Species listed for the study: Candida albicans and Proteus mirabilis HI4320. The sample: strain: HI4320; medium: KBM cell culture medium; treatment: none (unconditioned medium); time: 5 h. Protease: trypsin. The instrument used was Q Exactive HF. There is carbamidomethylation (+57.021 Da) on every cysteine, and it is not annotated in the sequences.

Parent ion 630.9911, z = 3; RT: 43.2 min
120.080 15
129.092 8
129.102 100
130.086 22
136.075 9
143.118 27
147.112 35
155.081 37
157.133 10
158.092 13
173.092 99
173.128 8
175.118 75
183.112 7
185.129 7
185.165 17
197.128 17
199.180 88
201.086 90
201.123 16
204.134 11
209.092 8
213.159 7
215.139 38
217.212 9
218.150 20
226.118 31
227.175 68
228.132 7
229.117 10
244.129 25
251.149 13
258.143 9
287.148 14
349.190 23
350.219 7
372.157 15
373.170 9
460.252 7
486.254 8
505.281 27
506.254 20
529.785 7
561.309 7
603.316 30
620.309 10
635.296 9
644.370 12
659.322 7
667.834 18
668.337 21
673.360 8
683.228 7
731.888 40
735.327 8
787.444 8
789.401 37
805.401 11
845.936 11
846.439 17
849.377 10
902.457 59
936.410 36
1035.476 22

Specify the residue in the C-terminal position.
Arginine, symbol R.

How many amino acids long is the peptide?
16 residues.

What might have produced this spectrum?
AEIDKEFRPGIETTER (confidence 99%)

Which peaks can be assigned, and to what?
mz,ion
120.08,immonium F
158.09,y_1-NH3
173.09,a_2
175.12,y_1
201.09,b_2
373.17,internal DKE
486.25,b_8-H2O(2+)
506.25,y_4
529.79,y_9(2+)
561.31,internal KEFR
603.32,y_10(2+)
635.30,y_5
659.32,y_11-NH3(2+)
667.83,y_11(2+)
668.34,b_6-H2O
731.89,y_12(2+)
789.40,y_13(2+)
805.40,y_7
845.94,y_14(2+)
846.44,y_14(2+) iso1
902.46,y_8

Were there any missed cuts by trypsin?
Cleavage did not occur after K5; the total is 1.